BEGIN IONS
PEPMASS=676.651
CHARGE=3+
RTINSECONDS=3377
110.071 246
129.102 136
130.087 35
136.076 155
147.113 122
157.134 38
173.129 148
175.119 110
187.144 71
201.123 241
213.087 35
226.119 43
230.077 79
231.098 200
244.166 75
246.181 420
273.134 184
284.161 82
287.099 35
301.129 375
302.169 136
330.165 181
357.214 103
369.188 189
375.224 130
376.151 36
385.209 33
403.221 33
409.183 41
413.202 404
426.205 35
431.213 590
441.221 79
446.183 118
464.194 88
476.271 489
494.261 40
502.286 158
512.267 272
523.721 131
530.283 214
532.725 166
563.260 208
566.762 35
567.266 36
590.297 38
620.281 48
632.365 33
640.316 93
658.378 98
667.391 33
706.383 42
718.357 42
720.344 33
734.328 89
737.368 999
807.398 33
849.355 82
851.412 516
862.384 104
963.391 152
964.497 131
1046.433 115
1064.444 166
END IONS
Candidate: HYYVGGGN(+0.98)NTLNPQAHER (very high, 98%)
Mods: deamidation on N8
Elemental formula: C87H126N28O29
Share of listed intensity explained: 49%
Bond coverage: 13 of 17
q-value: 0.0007
Order not shown by the fragments: H1-Y2, Q14-A15, H16-E17
Peak identities:
ion	m/z
immonium H	110.071
immonium Y	136.076
y1	175.119
PQ internal	226.119
N(+0.98)N internal	230.077
a2	273.134
GN(+0.98)N internal	287.099
b2	301.129
y6++	369.188
y7++	426.205
y3	441.221
b3-H2O	446.183
b3	464.194
b10-H2O++	523.721
b10++	532.725
b4	563.260
y10++	590.297
b5	620.281
y5	640.316
y6-NH3	720.344
b7	734.328
y6	737.368
b8	849.355
y7	851.412
b9	963.391
y8	964.497
b10-H2O	1046.433
b10	1064.444

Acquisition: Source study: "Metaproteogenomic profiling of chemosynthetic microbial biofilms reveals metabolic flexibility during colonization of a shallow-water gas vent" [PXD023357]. The sample: organism: microbial mat metagenome (Epsilon- and Gammaproteobacteria); material: filamentous microbial biofilm; setting: shallow-water marine gas vent, about 3 m depth; extract: total protein, Laemmli buffer and urea, in-gel trypsin digest; method: label-free nanoLC-MS/MS, C18, Q Exactive HF, data-dependent acquisition. Proteolytic enzyme: trypsin.